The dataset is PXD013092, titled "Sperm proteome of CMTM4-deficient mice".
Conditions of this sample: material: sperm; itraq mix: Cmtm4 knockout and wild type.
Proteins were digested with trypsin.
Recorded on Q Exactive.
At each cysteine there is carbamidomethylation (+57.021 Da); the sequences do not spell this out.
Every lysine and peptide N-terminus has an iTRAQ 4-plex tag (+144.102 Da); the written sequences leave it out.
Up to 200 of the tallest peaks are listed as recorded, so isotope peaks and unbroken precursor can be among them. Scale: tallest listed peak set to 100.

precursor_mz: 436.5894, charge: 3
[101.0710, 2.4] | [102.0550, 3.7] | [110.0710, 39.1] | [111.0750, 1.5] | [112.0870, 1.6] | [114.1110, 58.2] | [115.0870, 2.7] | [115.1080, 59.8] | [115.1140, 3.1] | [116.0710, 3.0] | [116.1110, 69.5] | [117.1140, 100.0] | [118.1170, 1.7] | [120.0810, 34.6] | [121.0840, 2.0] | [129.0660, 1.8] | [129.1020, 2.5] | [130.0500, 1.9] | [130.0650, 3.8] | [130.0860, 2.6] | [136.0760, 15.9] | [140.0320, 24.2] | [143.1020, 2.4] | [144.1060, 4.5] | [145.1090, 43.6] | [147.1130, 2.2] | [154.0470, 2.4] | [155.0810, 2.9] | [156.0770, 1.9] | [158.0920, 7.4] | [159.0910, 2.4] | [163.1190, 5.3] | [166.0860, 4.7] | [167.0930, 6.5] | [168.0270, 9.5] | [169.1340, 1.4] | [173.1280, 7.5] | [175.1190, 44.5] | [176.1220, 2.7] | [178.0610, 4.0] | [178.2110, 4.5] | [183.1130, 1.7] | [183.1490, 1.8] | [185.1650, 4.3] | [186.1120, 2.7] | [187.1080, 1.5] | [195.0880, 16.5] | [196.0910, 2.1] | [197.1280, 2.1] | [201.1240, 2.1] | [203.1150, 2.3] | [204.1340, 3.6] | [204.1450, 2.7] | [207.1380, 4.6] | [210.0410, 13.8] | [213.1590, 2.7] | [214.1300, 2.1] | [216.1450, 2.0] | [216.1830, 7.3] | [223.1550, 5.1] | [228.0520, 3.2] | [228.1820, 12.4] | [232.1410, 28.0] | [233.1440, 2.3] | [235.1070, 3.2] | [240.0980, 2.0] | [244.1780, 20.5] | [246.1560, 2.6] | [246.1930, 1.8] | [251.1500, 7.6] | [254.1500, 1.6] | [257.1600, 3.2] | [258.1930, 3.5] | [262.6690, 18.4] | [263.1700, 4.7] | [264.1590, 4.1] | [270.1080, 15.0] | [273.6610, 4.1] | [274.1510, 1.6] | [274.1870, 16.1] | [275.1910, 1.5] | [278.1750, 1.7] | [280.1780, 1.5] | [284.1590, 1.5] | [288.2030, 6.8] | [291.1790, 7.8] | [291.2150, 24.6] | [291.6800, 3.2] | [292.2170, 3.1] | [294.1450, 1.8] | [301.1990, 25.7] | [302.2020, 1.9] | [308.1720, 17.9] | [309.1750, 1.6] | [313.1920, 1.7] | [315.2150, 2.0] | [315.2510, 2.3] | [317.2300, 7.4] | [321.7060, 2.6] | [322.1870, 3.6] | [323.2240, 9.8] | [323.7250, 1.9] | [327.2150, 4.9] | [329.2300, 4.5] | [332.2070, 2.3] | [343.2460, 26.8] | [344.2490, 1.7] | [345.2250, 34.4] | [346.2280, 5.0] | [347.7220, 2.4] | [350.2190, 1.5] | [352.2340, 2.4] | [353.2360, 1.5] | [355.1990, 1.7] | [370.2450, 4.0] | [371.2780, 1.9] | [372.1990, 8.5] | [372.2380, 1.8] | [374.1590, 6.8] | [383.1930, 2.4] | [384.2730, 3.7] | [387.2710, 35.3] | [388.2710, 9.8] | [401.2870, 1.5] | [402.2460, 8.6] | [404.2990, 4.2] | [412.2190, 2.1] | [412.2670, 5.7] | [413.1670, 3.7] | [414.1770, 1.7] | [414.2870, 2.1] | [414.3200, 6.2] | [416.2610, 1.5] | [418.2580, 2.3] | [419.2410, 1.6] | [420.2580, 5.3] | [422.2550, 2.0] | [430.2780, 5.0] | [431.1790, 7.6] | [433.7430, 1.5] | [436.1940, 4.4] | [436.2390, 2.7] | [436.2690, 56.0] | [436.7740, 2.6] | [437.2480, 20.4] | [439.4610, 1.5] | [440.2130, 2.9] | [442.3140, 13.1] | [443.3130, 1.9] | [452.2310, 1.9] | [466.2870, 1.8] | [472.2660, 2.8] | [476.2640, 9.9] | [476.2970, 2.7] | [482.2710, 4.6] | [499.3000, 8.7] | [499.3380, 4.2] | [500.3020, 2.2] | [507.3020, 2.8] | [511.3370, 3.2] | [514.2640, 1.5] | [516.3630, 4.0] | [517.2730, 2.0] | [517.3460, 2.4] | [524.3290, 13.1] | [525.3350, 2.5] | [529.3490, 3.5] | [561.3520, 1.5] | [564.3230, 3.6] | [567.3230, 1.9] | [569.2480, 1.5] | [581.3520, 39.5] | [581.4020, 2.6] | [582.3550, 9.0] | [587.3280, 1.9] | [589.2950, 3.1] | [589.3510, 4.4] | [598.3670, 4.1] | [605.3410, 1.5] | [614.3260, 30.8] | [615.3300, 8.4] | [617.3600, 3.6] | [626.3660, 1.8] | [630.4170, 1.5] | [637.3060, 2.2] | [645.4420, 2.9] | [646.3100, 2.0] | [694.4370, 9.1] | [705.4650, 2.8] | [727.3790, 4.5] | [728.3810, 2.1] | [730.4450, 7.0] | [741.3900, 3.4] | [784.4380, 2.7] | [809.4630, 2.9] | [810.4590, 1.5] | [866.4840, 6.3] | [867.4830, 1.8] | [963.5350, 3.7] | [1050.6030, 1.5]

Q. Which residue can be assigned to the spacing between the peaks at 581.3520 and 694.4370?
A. A gap of 113.0850 fits leucine or isoleucine (L/I), residue mass 113.0841.

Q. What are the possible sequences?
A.
1. SIPGDIGHLVR: confident, 99%

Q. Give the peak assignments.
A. 175.1190 y1, 274.1870 y2, 387.2710 y3, 524.3290 y4, 262.6690 y4++, 581.3520 y5, 291.1790 y5++, 694.4370 y6, 347.7220 y6++, 809.4630 y7, 866.4840 y8, 433.7430 y8++, 963.5350 y9, 482.2710 y9++, 232.1410 b1, 345.2250 b2, 499.3000 b4, 614.3260 b5, 784.4380 b7, 567.3230 b10++, 158.0920 y1-NH3, 257.1600 y2-NH3, 370.2450 y3-NH3, 507.3020 y4-NH3, 564.3230 y5-NH3, 327.2150 b2-H2O, 204.1450 a1, 317.2300 a2, 414.2870 a3, 270.1080 internal PGD, 308.1720 internal IGH, 350.2190 internal HLV, 383.1930 internal IPGD, 440.2130 internal PGDIG, 110.0710 imm H, 112.0870 imm R-NH3, 145.1090 intact tag, 114.1110 reporter, 115.1080 reporter, 115.1140 reporter, 116.1110 reporter, 117.1140 reporter, 111.0750 imm H isotope, 118.1170 reporter isotope, 176.1220 y1 isotope, 233.1440 b1 isotope, 263.1700 y4++ isotope, 275.1910 y2 isotope, 291.6800 y5++ isotope, 309.1750 internal IGH isotope, 346.2280 b2 isotope, 388.2710 y3 isotope, 500.3020 b4 isotope, 525.3350 y4 isotope, 582.3550 y5 isotope, 615.3300 b5 isotope, 810.4590 y7 isotope, 867.4830 y8 isotope

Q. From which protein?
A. Leucine-rich repeat and IQ domain-containing protein 4 (Lrriq4, A6H6A4), residues 238 to 248.

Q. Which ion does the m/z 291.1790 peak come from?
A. The peak at m/z 291.1790 is y5++: the last 5 residues (GHLVR), charge 2+.

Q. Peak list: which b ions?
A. b1, b2, b4, b5, b7 and b10.